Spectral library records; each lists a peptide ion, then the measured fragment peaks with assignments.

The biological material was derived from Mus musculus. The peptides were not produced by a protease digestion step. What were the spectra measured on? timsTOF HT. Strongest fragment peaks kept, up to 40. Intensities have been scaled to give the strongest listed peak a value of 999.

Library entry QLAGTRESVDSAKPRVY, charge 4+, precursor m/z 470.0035
m/z 254.159 intensidad 44
m/z 331.701 intensidad 33 <y5++>
m/z 371.238 intensidad 75
m/z 410.736 intensidad 99 <y7++>
m/z 437.253 intensidad 40 <y3>
m/z 462.749 intensidad 31 <b9-H2O++>
m/z 465.501 intensidad 51 <precursor-H2O++++>
m/z 468.254 intensidad 64 <y8++>
m/z 491.599 intensidad 59
m/z 515.255 intensidad 34
m/z 516.274 intensidad 37
m/z 520.263 intensidad 210 <b10-H2O++>
m/z 522.276 intensidad 97 <y14+++>
m/z 522.609 intensidad 118 <y14+++ isotope>
m/z 531.250 intensidad 37
m/z 534.304 intensidad 999 <y4>
m/z 539.956 intensidad 31
m/z 545.952 intensidad 134 <y15+++>
m/z 554.770 intensidad 37
m/z 563.780 intensidad 144 <b11-H2O++>
m/z 583.984 intensidad 31
m/z 602.295 intensidad 78
m/z 630.323 intensidad 28
m/z 662.402 intensidad 220 <y5>
m/z 673.365 intensidad 45
m/z 701.360 intensidad 42
m/z 733.435 intensidad 96 <y6>
m/z 745.351 intensidad 106
m/z 782.904 intensidad 31 <y14++>
m/z 783.406 intensidad 34 <y14++ isotope>
m/z 816.385 intensidad 167
m/z 819.423 intensidad 36
m/z 820.473 intensidad 83 <y7>
m/z 832.375 intensidad 26
m/z 875.415 intensidad 35
m/z 885.409 intensidad 24
m/z 903.421 intensidad 89
m/z 935.494 intensidad 72 <y8>
m/z 946.460 intensidad 34
m/z 974.449 intensidad 45
Conf.: 0.99

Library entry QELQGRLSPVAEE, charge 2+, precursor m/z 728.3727
m/z 259.091 intensidad 256 <y2-H2O>
m/z 260.085 intensidad 88
m/z 277.100 intensidad 105 <y2>
m/z 348.139 intensidad 166 <y3>
m/z 371.190 intensidad 122 <b3>
m/z 372.192 intensidad 124
m/z 397.209 intensidad 105 <internal-PVAE>
m/z 416.684 intensidad 91
m/z 439.227 intensidad 223
m/z 497.979 intensidad 87
m/z 505.285 intensidad 96 <b9++>
m/z 505.772 intensidad 169
m/z 526.245 intensidad 105 <y5-H2O>
m/z 540.812 intensidad 127
m/z 544.261 intensidad 401 <y5>
m/z 555.824 intensidad 108
m/z 590.325 intensidad 265 <b11++>
m/z 618.789 intensidad 142
m/z 621.324 intensidad 137
m/z 631.294 intensidad 105 <y6>
m/z 633.341 intensidad 102
m/z 644.104 intensidad 94
m/z 646.842 intensidad 96
m/z 647.782 intensidad 118
m/z 654.845 intensidad 153 <b12++>
m/z 676.300 intensidad 108
m/z 684.812 intensidad 184
m/z 685.310 intensidad 287
m/z 696.341 intensidad 96
m/z 719.371 intensidad 999 <precursor-H2O++>
m/z 722.364 intensidad 90
m/z 816.133 intensidad 176
m/z 818.724 intensidad 100
m/z 895.457 intensidad 111 <b8-NH3>
m/z 912.480 intensidad 164
m/z 912.498 intensidad 184 <b8>
m/z 957.491 intensidad 94 <y9>
m/z 957.510 intensidad 156
m/z 1085.574 intensidad 126 <y10>
m/z 1162.615 intensidad 111 <b11-NH3>
Conf.: 0.99

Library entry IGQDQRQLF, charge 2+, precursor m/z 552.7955
m/z 299.170 intensidad 324 <b3>
m/z 358.667 intensidad 86
m/z 359.616 intensidad 88
m/z 399.931 intensidad 95
m/z 403.694 intensidad 91
m/z 405.200 intensidad 115 <b7-NH3++>
m/z 413.708 intensidad 302
m/z 413.715 intensidad 111 <b7++>
m/z 419.734 intensidad 89
m/z 429.175 intensidad 116 <internal-GQDQ>
m/z 432.229 intensidad 138
m/z 448.741 intensidad 92
m/z 452.731 intensidad 111
m/z 453.265 intensidad 135
m/z 456.243 intensidad 89
m/z 456.256 intensidad 569
m/z 456.748 intensidad 96
m/z 458.733 intensidad 215 <y7-H2O++>
m/z 458.748 intensidad 109
m/z 467.735 intensidad 108 <y7++>
m/z 513.188 intensidad 121
m/z 513.317 intensidad 128
m/z 535.972 intensidad 131
m/z 550.257 intensidad 89
m/z 563.331 intensidad 90 <y4>
m/z 594.343 intensidad 98
m/z 625.265 intensidad 123
m/z 634.646 intensidad 109
m/z 669.171 intensidad 89
m/z 691.394 intensidad 205 <y5>
m/z 698.354 intensidad 145 <b6>
m/z 735.344 intensidad 107
m/z 798.419 intensidad 97 <a7>
m/z 806.414 intensidad 504 <y6>
m/z 806.437 intensidad 148
m/z 826.418 intensidad 465 <b7>
m/z 935.478 intensidad 116
m/z 940.506 intensidad 88
m/z 974.453 intensidad 93 <y8-NH3>
m/z 991.495 intensidad 999 <y8>
Conf.: 0.99

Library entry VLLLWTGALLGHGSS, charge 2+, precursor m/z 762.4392
m/z 213.159 intensidad 693 <b2>
m/z 326.244 intensidad 999 <b3>
m/z 340.254 intensidad 186
m/z 346.589 intensidad 157
m/z 387.162 intensidad 288 <y4>
m/z 411.333 intensidad 310
m/z 413.255 intensidad 442 <internal-LLW>
m/z 444.186 intensidad 184 <y5>
m/z 456.540 intensidad 191
m/z 478.218 intensidad 169
m/z 512.325 intensidad 229
m/z 521.314 intensidad 213
m/z 534.268 intensidad 179 <y11-H2O++>
m/z 543.271 intensidad 251 <y11++>
m/z 557.261 intensidad 241 <y6>
m/z 580.389 intensidad 365
m/z 625.408 intensidad 233 <b5>
m/z 641.167 intensidad 214
m/z 658.971 intensidad 184
m/z 670.349 intensidad 159 <y7>
m/z 693.367 intensidad 176
m/z 697.384 intensidad 176
m/z 709.384 intensidad 241
m/z 742.273 intensidad 246
m/z 746.666 intensidad 162
m/z 798.409 intensidad 688 <y9>
m/z 819.709 intensidad 186
m/z 834.564 intensidad 192
m/z 878.322 intensidad 161
m/z 891.498 intensidad 167
m/z 891.969 intensidad 177
m/z 899.453 intensidad 942 <y10>
m/z 901.456 intensidad 169
m/z 918.669 intensidad 161
m/z 930.259 intensidad 171
m/z 954.157 intensidad 298
m/z 975.334 intensidad 192
m/z 1012.404 intensidad 236
m/z 1085.537 intensidad 340 <y11>
m/z 1086.538 intensidad 340 <y11 isotope>
Conf.: 0.90